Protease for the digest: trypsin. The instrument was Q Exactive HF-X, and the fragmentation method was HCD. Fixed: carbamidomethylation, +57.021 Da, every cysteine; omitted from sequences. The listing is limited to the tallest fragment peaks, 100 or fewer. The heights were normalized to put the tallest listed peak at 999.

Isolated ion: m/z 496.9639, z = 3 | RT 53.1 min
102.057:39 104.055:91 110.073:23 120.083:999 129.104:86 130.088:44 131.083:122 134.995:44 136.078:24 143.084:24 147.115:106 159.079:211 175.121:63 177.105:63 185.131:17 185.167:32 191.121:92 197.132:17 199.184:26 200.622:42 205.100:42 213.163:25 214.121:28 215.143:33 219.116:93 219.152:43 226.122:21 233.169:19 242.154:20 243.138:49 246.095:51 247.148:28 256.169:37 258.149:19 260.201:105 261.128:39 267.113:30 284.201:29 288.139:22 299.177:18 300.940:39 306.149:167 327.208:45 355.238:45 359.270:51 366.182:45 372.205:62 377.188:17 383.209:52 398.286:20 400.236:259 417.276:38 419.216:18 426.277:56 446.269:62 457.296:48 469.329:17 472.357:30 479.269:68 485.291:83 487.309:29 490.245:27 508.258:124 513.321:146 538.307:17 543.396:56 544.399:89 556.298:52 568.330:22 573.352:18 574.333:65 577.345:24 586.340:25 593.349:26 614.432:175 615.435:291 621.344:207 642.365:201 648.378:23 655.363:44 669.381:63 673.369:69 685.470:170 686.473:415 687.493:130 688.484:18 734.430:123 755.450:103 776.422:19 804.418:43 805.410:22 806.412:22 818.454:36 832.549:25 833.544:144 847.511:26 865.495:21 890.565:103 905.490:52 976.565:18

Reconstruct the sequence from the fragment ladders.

Charge 3+ and m/z 496.9639 put the neutral mass of the precursor at 1487.870 Da.

y fragments, read from the C-terminus, starting with one water and one proton (19.018):
y1 175.121: +156.103 = R
y3 400.236: +225.115 = a gap (could be P + Q, in either order)
y4 513.321: +113.085 = L/I
y5 642.365: +129.044 = E
y6 755.450: +113.085 = L/I
From the final y ion to the whole peptide (MH+): 733.43 = a gap, left open

Starting from a proton (1.007), the b series reads from the N-terminus:
b2 267.113: +266.106 = a gap (could be E + H, in either order)
b3 366.182: +99.069 = V
b5 508.258: +142.076 = perhaps A + A
b6 621.344: +113.086 = L/I
b7 734.430: +113.086 = L/I
b8 847.511: +113.081 = L/I
b9 976.565: +129.054 = E

These singly charged ions give only part of the sequence: [266.106 Da]V[142.076 Da]LLLEL[225.115 Da]R. L stands for leucine or isoleucine, which have the same mass.

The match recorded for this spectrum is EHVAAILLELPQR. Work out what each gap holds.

The gap of 266.106 is EH, calculated 266.102.
The gap of 142.076 is AA, calculated 142.074.
The gap of 225.115 is PQ, calculated 225.111.
Peptide mass: 1487.846 Da (calculated).

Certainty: high, 98%
What each peak is: y(1) 175.121 | y(3) 400.236 | y(3)^2+ 200.622 | y(4) 513.321 | y(5) 642.365 | y(6) 755.450 | b(2) 267.113 | b(3) 366.182 | b(4)^2+ 219.116 | b(5) 508.258 | b(6) 621.344 | b(7) 734.430 | b(8) 847.511 | b(9) 976.565 | y(3)-NH3 383.209 | b(5)-H2O 490.245 | a(1) 102.057 | a(6) 593.349 | int(VAA) 242.154 | int(AAI) 256.169 | int(VAAI) 355.238 | Imm-H 110.073